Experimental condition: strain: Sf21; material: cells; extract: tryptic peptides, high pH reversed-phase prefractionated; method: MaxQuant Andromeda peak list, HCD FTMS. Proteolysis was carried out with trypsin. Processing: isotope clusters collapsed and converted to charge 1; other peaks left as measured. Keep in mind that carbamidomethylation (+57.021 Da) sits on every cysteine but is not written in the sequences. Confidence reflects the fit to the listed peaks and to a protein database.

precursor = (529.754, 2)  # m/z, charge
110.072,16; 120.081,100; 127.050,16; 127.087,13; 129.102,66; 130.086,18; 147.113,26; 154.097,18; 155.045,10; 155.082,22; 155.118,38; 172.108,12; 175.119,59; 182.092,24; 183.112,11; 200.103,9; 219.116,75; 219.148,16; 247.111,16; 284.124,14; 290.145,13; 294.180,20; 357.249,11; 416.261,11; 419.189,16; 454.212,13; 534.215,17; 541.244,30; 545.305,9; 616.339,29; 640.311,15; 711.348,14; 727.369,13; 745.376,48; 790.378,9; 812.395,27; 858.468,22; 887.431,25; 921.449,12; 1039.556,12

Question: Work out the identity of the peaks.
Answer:
  120.08 Imm-F
  129.10 y1-H2O
  130.09 y1-NH3
  147.11 y1
  183.11 b2-CH4SO
  219.12 a2
  247.11 b2
  294.18 y2
  454.21 y3
  541.24 y4
  640.31 y5
  711.35 y6
  812.40 y7

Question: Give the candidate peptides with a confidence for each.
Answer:
1) M[Oxidation]VTAVSCFK, 0.99